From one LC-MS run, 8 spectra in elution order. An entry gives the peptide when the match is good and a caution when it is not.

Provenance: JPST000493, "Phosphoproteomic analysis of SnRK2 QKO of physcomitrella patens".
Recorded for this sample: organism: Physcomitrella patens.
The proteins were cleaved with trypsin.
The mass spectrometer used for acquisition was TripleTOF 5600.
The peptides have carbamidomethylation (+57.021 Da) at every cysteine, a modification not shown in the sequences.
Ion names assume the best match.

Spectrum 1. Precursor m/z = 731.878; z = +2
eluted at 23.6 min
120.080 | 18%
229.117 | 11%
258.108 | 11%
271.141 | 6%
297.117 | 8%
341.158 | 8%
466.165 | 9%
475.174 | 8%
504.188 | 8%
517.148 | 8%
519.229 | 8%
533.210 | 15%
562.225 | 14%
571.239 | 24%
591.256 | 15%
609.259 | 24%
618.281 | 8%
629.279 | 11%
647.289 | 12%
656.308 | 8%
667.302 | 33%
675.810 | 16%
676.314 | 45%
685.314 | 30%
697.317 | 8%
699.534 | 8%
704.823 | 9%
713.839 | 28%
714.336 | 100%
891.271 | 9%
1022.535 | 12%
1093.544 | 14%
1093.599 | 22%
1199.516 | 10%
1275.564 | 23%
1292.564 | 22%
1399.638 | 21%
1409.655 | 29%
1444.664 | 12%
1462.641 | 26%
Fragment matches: none
Top hit: no reliable match

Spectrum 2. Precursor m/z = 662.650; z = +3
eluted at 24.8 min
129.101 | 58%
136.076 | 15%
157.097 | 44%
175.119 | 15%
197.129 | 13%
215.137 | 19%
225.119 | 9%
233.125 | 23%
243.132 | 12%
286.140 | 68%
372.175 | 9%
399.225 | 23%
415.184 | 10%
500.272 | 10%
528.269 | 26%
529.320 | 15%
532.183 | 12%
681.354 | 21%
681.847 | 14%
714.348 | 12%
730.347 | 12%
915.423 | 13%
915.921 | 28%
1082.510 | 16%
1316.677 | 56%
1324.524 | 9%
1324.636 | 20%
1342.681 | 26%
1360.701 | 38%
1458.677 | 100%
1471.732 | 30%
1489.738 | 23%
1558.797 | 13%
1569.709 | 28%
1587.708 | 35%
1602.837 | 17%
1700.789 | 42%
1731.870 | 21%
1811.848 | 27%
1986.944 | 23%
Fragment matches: y1 (175.119), y4 (529.320), y12 (1458.677), y13 (1587.708), y14 (1700.789), y15++ (915.423), b2 (157.097), b3 (286.140), b4 (399.225), b5 (528.269), b16 (1811.848), y12-H3PO4 (1360.701), y13-H3PO4 (1489.738), y13-H2O (1569.709), y14-H3PO4 (1602.837), y15-H3PO4 (1731.870), a2 (129.101), a5 (500.272), internal-EI-CO (215.137), internal-EI (243.132), internal-EIE (372.175), Y immonium (136.076), y15++ isotope (915.921)
Top hit: GVEIEPYSSLNTS[+79.9663]PTRR
ID confidence: tentative
Competing matches: GVEIEPYS[+79.9663]SLNTSPTRR [doubtful]; GVEIEPYSS[+79.9663]LNTSPTRR [doubtful]; GVEIEPYSSLNT[+79.9663]SPTRR [doubtful]

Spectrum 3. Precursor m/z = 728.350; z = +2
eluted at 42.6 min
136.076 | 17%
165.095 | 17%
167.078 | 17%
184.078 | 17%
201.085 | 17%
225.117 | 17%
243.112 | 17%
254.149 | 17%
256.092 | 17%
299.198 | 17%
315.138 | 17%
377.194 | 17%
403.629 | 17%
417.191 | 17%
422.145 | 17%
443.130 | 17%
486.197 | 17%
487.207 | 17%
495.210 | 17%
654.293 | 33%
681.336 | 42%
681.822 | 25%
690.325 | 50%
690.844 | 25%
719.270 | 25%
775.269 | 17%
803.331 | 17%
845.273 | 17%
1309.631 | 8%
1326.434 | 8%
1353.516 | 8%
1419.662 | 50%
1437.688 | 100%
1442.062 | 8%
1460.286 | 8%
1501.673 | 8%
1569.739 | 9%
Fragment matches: none
Top hit: no reliable match

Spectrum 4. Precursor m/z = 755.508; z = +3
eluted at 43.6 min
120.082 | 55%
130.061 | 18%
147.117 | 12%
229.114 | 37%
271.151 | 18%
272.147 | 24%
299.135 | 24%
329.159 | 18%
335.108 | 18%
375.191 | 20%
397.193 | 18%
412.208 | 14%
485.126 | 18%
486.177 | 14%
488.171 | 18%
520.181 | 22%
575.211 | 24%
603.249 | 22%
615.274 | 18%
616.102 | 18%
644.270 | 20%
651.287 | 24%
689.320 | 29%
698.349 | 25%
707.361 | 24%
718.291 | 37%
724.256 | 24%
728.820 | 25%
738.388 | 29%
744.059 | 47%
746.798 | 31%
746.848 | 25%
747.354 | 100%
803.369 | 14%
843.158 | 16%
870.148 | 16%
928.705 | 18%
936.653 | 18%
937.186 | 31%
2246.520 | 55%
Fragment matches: none
Top hit: unknown

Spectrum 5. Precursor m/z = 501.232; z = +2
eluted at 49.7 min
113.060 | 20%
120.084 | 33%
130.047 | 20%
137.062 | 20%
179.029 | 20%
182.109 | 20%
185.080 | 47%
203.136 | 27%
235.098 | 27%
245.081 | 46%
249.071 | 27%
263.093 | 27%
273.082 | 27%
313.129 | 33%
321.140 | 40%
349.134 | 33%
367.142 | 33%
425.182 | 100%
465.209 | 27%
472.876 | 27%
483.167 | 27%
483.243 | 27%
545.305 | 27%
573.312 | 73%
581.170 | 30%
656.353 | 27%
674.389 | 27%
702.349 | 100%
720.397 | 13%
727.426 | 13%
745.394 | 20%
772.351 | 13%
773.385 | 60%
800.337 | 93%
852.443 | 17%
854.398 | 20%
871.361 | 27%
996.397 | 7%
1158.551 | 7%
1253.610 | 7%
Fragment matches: none
Top hit: no confident match

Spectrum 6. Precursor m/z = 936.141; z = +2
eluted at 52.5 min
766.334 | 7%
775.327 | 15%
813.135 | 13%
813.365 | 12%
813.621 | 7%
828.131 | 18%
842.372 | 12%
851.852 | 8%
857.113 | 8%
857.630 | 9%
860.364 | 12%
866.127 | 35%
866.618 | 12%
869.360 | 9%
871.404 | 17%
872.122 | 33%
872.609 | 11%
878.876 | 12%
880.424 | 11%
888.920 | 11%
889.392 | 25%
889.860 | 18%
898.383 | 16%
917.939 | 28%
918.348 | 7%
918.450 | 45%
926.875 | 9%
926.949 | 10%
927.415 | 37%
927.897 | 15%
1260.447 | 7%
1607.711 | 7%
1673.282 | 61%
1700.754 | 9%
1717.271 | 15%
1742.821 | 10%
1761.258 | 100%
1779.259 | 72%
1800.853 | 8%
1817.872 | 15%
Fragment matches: none
Top hit: no peptide assigned

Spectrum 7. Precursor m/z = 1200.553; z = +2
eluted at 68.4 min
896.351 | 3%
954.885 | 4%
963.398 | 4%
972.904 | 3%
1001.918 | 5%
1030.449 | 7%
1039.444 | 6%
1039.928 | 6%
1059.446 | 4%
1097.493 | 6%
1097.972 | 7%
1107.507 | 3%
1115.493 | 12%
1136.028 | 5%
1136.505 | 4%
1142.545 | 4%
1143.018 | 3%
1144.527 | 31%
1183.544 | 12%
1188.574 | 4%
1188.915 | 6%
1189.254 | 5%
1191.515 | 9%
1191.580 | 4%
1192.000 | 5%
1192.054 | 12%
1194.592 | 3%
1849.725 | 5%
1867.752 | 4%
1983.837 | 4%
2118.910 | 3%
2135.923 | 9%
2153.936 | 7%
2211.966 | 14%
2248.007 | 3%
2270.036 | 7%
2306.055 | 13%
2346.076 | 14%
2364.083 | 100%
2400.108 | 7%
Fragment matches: none
Top hit: unidentified

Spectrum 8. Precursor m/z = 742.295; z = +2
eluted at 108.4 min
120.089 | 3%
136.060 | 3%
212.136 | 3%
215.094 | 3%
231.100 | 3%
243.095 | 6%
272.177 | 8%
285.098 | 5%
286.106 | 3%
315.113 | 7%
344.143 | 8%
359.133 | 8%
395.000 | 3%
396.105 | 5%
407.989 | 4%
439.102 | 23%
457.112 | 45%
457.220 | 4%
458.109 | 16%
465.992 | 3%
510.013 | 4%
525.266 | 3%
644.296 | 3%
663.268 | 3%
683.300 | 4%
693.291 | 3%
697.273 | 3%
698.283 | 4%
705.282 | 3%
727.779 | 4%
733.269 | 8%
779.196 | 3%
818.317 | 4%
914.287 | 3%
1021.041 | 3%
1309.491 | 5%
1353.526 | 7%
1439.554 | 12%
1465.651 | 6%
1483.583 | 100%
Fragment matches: none
Top hit: unidentified